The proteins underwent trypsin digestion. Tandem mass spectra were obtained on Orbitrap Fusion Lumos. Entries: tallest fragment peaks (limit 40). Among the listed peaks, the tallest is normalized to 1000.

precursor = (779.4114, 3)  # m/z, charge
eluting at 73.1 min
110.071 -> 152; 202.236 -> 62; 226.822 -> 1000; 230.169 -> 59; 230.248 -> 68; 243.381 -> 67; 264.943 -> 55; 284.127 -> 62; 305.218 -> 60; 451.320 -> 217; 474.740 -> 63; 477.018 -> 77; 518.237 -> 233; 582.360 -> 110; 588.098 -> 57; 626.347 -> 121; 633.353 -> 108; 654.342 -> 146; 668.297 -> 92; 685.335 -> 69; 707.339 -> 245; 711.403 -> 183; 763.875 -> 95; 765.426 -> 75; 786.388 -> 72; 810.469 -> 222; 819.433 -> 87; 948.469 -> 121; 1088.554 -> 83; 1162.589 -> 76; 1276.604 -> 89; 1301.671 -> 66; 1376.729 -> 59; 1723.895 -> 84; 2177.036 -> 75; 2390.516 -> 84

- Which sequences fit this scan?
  {"[+304.2071]-AADAWEVDNHLVEMK[+304.2071]": 0.99}

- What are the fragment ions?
  451.320,y1+
582.360,y2+
711.403,y3+
810.469,y4+
633.353,b4+
819.433,b5+
948.469,b6+
1276.604,b9+
707.339,b10++
763.875,b11++
110.071,immonium H

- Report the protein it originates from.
  Ribosomal large subunit pseudouridine synthase C (rluC, Q6MM51), residues 100 to 114.

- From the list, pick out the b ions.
  b4, b5, b6, b9, b10 and b11.